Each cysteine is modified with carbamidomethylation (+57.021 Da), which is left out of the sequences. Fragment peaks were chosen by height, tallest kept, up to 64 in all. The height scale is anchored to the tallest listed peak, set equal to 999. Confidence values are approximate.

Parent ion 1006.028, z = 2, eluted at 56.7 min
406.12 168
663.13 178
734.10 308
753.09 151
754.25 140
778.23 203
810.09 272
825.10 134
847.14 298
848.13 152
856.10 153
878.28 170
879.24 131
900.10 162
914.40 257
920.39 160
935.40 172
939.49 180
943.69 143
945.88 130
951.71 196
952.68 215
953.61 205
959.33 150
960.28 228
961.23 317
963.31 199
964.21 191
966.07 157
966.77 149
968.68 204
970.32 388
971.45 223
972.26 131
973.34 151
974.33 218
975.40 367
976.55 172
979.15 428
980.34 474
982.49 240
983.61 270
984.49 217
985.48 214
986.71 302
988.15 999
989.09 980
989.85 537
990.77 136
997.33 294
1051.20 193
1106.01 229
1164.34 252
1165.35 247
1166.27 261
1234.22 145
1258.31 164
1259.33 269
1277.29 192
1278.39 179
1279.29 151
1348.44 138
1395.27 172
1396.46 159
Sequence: AIASICHGQLILAAADCVK (prob. 0.99)
Molecular formula: C86H147N25O26S2 | Backbone bonds with an ion: 10 of 18 | Order not fixed by the main ion series: I2-A3, S4-I5, C6-H7, Q9-L10, A14-D16, C17-K19
Marked peaks: 970.32 -> y18^2+, 961.23 -> y18-H2O^2+, 734.10 -> y7, 847.14 -> y8, 810.09 -> b8, 1164.34 -> b11, 960.28 -> y9, 778.23 -> y14^2+, 1051.20 -> b10, 663.13 -> y6, 878.28 -> y16^2+, 406.12 -> y3, 1258.31 -> y12, 848.13 -> y8 isotope, 753.09 -> b7, 1348.44 -> b13

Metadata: Proteins were cut into peptides with trypsin. The method of fragmentation was CID. Fragments were measured at unit resolution, so match them within 0.5 m/z.